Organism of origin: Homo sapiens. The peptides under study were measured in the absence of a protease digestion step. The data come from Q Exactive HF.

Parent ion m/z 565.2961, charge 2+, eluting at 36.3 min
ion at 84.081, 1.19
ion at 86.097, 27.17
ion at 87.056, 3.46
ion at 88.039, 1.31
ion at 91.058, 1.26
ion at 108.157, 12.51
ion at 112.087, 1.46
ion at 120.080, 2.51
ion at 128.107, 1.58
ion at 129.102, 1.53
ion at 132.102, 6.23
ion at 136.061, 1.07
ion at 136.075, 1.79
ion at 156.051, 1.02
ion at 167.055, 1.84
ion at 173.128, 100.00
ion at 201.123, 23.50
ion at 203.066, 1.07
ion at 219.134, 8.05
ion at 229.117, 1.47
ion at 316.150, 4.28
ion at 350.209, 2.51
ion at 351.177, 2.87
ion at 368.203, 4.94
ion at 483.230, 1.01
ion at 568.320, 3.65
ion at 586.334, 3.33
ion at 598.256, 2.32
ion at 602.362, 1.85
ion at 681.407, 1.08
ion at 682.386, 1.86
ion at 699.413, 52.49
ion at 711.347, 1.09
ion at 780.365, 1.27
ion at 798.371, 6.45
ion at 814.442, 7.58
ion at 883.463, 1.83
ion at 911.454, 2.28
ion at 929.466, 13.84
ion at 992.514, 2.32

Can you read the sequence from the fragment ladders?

A neutral mass of 1128.578 Da follows from the precursor at m/z 565.2961 with charge 2+.

y ions: C-terminus first, starting mass water plus a proton (19.018):
y1 132.102: +113.084 = L/I
y2 219.134: +87.032 = S
y? 602.362: +383.228 = a stretch that the mass alone does not identify
y? 699.413: +97.051 = P
y? 814.442: +115.029 = D
y? 929.466: +115.024 = D
Gap from the last y ion to MH+: 200.12 = possibly L/I + S, or T + V (order not shown)

b series (read from the N-terminus; start 1.007, a proton):
b2 201.123: +200.116 = possibly L/I + S, or T + V (order not shown)
b3 316.150: +115.027 = D
b? 798.371: +482.221 = a stretch that the mass alone does not identify
b? 911.454: +113.083 = L/I
(MH+ - H2O) less the final b ion: 200.12 = possibly L/I + S, or T + V (order not shown)

Given the precursor mass, the b ion at 798.371 and the y ion at 602.362 break bonds that are 270.14 apart: possibly N + R (order not shown)

Reading, N- to C-terminus: <gap 200.116>DDP<gap 270.14>LSL (unresolved stretches are given as masses). Each L may be isoleucine.

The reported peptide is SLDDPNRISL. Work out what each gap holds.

The gap of 200.116 is SL, calculated 200.116.
The gap of 270.14 is NR, calculated 270.144.
Whole peptide: calculated 1128.578 Da, measured 1128.578.

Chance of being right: 0.99
Annotation:
  173.13 a2
  699.41 y6
  86.10 immonium L/I
  201.12 b2
  929.47 y8
  219.13 y2
  814.44 y7
  798.37 b7
  132.10 y1
  368.20 internal-PNR
  316.15 b3
  568.32 internal-PNRIS
  87.06 immonium N
  350.21 y6++
  911.45 b8
  682.39 y6-NH3
  602.36 y5
  883.46 a8
  229.12 internal-LD
  112.09 immonium R-NH3
  88.04 immonium D
  780.37 b7-H2O
  681.41 y6-H2O
  483.23 internal-DPNR